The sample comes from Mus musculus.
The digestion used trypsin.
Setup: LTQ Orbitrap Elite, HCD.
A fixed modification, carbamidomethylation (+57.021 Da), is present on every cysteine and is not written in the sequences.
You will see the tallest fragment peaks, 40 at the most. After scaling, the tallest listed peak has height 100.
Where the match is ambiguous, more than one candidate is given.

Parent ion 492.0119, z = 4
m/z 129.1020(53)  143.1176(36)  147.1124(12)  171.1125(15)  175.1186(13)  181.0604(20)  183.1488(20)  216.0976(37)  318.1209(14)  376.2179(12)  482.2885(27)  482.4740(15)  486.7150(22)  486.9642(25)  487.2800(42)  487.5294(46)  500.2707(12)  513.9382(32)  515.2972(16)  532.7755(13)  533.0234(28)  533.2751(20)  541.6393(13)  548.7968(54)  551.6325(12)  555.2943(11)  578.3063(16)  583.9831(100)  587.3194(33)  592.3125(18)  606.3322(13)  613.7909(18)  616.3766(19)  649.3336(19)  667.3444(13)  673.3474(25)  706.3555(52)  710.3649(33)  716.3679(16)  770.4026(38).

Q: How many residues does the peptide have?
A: It has 18 residues.

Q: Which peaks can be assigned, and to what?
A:
y1 +R: 175.1186
y9(2+): 500.2707
y10(2+) +P: 548.7968
y11(2+) +S: 592.3125
y12(2+) +N: 649.3336
y13(2+) +N: 706.3555
y14(2+) +K: 770.4026
y14(3+): 513.9382
y15(3+) +L: 551.6325
y16(3+) +P: 583.9831
b2 +SQ: 216.0976

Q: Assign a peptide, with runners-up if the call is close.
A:
* SQPLKNNSPSEAGRPQVR (99%)